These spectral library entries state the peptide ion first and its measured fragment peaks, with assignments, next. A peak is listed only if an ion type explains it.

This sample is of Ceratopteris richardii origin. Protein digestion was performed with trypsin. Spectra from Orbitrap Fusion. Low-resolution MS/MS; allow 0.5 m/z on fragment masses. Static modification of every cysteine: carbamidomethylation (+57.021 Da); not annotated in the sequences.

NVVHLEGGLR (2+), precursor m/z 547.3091
186.2=8.3 a2
214.2=8.6 b2
313.2=7.7 b3
391.3=29.3 y7²⁺
402.3=13.8 y4
440.8=100.0 y8²⁺
450.3=15.1 b4
490.2=17.7 y9²⁺
531.3=22.5 y5
532.4=8.2 y5 iso1
538.0=99.0 p-H2O²⁺
563.4=3.9 b5
644.4=28.1 y6
645.5=7.8 y6 iso1
692.5=6.5 b6
781.5=64.8 y7
782.5=17.0 y7 iso1
880.5=44.3 y8
881.5=15.8 y8 iso1
919.6=5.5 b9
ID confidence: 0.99

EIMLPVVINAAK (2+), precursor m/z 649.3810
243.1=4.1 b2
356.2=15.6 b3-H2O
357.2=1.5 b3-H2O iso1
374.2=11.7 b3
375.1=1.8 b3 iso1
403.4=2.5 y4
406.4=6.8 y8²⁺
459.3=3.5 a4
462.9=2.0 y9²⁺
469.3=19.4 b4-H2O
487.3=12.3 b4
488.4=2.1 b4 iso1
516.4=3.9 y5
615.5=6.2 y6
616.4=2.7 y6 iso1
640.5=15.7 p-H2O²⁺
665.4=21.7 b6-H2O
666.4=7.0 b6-H2O iso1
811.5=100.0 y8
812.5=33.9 y8 iso1
906.5=7.2 y9-H2O
924.6=10.4 y9
925.5=2.9 y9 iso1
1038.5=3.4 y10-NH3
1039.5=2.7 y10-NH3 iso1
1055.6=12.2 y10
1056.7=4.8 y10 iso1
1150.7=3.1 y11-H2O
1151.6=12.5 b11
1152.6=6.5 b11 iso1
ID confidence: 0.99

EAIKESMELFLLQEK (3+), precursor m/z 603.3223
258.1=5.0 y2-H2O
276.2=9.3 y2
386.2=12.3 y3-H2O or b7-H2O²⁺
389.4=28.1 y6²⁺
404.3=46.5 y3
405.3=10.8 y3 iso1
446.0=26.2 y7²⁺
451.0=11.7 b8-H2O²⁺
459.9=12.5 b8²⁺
507.5=26.4 b9-H2O²⁺
516.5=27.7 b9²⁺
517.4=100.0 y4
518.3=22.6 y4 iso1
581.0=49.8 b10-H2O²⁺
589.9=55.1 b10²⁺
613.4=3.0 y5-NH3
630.4=72.8 y5
631.4=29.7 y5 iso1
637.5=57.1 b11-H2O²⁺
640.4=4.4 b6-H2O
646.6=54.2 b11²⁺
694.2=40.1 b12-H2O²⁺
703.1=44.5 b12²⁺
767.3=14.6 b13²⁺
771.4=6.8 b7-H2O
777.4=67.7 y6
778.4=34.9 y6 iso1
789.5=4.1 b7
831.6=15.5 b14²⁺
890.6=12.6 y7
891.6=8.5 y7 iso1
900.4=36.7 b8-H2O
901.5=21.2 b8-H2O iso1
918.4=20.8 b8
919.4=10.9 b8 iso1
1013.6=28.1 b9-H2O
1014.5=18.2 b9-H2O iso1
1019.6=3.0 y8
1031.5=15.4 b9
1032.5=10.7 b9 iso1
1160.6=13.2 b10-H2O
1161.6=11.6 b10-H2O iso1
1178.6=4.7 b10
ID confidence: 0.99